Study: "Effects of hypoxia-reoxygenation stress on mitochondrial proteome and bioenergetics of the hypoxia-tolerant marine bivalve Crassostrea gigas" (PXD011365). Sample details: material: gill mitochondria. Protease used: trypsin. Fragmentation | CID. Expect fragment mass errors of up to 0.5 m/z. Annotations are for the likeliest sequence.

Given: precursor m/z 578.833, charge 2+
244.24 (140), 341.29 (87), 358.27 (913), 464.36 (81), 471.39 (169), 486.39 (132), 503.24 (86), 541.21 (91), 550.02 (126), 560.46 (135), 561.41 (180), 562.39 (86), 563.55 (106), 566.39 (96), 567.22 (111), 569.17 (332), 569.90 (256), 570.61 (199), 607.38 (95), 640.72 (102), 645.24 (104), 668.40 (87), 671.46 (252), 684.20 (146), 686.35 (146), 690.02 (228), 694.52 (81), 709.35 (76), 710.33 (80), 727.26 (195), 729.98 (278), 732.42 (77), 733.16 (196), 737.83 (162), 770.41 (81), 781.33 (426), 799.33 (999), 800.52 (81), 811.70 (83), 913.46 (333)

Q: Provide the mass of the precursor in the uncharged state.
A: It is 1155.651 Da, since (m/z − 1.00728) × 2 gives that value.

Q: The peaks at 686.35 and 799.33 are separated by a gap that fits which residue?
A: The gap is 112.98, which matches leucine or isoleucine (L/I), residue mass 113.08.

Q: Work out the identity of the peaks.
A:
  244.24 y2
  358.27 y3
  471.39 y4
  671.46 y6
  770.41 y7
  486.39 b5
  686.35 b7
  799.33 b8
  913.46 b9
  341.29 y3-NH3
  668.40 b7-H2O
  569.90 precursor-H2O++
  800.52 b8 isotope

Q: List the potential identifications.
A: GSLEVTVLNPK
Est. probability: 99%